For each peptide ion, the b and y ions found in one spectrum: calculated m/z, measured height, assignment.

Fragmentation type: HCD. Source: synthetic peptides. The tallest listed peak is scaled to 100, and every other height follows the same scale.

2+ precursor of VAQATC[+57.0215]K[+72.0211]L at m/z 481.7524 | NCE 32
132.102 100 y1
171.113 62 b2
299.171 55 b3
332.218 70 y2
332.670 3 y5++
370.208 44 b4
416.205 2 b7++
471.256 34 b5
631.287 1 b6
792.392 7 y6
831.403 9 b7
863.429 3 y7

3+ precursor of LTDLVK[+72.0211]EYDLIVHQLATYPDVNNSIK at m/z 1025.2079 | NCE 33
147.113 26 y1
215.139 21 b2
260.197 7 y2
330.166 100 b3
347.229 7 y3
443.250 17 b4
461.272 13 y4
542.318 4 b5
575.315 23 y5
674.383 21 y6
789.410 5 y7
886.463 51 y8
1049.526 16 y9
1094.580 5 b18++
1150.574 16 y10
1221.611 25 y11
1334.695 15 y12
1462.754 6 y13
1599.812 14 y14
1698.881 6 y15

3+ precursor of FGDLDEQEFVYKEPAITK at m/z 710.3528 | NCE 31
147.113 34 y1
205.097 37 b2
248.160 40 y2
320.124 100 b3
361.245 9 y3
393.740 1 y7++
432.282 3 y4
433.208 4 b4
475.271 4 y8++
529.334 44 y5
548.235 7 b5
658.377 18 y6
662.861 3 y11++
677.278 2 b6
726.890 7 y12++
736.341 1 b12++
786.472 13 y7
791.412 25 y13++
805.336 2 b7
848.925 31 y14++
905.467 12 y15++
934.379 8 b8
941.449 1 b16++
949.535 30 y8
962.981 11 y16++
991.491 21 y17++
991.973 26 b17++
1048.604 8 y9
1081.447 1 b9
1195.672 15 y10
1324.715 12 y11
1452.773 1 y12
1581.816 1 y13
1696.843 1 y14